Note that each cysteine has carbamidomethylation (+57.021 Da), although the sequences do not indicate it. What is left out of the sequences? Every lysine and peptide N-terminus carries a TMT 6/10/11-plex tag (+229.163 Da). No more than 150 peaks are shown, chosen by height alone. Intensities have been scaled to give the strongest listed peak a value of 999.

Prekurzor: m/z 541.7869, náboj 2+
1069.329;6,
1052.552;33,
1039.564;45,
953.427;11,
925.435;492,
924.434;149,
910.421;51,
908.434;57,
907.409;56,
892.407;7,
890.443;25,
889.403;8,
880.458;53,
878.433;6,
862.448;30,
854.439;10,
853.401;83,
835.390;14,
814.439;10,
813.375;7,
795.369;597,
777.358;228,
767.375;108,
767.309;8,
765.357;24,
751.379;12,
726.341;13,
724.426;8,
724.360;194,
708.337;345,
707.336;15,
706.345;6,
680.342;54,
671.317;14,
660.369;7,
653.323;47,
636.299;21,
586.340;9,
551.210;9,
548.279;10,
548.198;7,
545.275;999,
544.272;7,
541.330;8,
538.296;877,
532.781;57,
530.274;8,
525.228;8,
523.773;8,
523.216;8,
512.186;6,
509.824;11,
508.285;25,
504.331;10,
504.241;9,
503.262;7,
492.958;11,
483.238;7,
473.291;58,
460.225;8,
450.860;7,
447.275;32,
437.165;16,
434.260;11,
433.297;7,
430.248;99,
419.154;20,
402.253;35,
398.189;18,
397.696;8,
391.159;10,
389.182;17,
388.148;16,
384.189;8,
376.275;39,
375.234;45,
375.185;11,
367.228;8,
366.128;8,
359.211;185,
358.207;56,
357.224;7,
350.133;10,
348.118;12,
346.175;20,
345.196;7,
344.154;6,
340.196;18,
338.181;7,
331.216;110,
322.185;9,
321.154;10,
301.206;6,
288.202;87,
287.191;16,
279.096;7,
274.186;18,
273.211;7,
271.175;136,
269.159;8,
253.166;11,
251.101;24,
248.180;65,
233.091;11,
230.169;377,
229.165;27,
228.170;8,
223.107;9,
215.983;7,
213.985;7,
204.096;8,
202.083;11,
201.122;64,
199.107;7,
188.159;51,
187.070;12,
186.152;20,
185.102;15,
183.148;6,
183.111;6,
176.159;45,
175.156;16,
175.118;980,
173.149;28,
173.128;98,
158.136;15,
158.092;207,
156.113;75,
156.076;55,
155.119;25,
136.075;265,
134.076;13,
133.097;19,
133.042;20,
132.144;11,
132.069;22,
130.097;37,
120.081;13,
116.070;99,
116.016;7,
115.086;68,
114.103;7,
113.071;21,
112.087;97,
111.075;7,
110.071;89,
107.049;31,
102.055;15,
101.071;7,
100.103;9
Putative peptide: EADYSIR (confidence 99%)
Elemental formula: C44[13C]4H76N11[15N]O16
Theoretical neutral mass: 1081.5607 Da
Matched intensity: 70%
Bonds covered: 6 of 6
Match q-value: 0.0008
Residues the ladder does not order: none
Labelled peaks: immonium E (102.055); immonium R-NH3 (112.087); immonium Y (136.075); y1-NH3 (158.092); int SI-CO (173.128); y1 (175.118); int SI-H2O (183.111); int AD (187.070); int SI (201.122); int YS-CO (223.107); cleaved tag (230.169); int YS-H2O (233.091); int YS (251.101); y2-NH3 (271.175); int DY (279.096); y2 (288.202); a1 (331.216); int DYS-H2O (348.118); int ADY (350.133); y3-H2O (357.224); y3-NH3 (358.207); b1 (359.211); int DYS (366.128); y3 (375.234); a2 (402.253); b2 (430.248); int ADYS (437.165); precursor-H2O 2+ (532.781); y4 (538.296); b3 (545.275); y5-NH3 (636.299); y5 (653.323); a4 (680.342); y6-H2O (706.345); y6-NH3 (707.336); b4 (708.337); y6 (724.360); a5 (767.375); b5-H2O (777.358); b5 (795.369); b6-H2O (890.443)

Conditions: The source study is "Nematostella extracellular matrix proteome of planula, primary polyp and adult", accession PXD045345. Origin (species): Nematostella vectensis. Conditions of this sample: material: decellularized mesoglea (extracellular matrix). Proteolysis: trypsin. Data acquired on Q Exactive.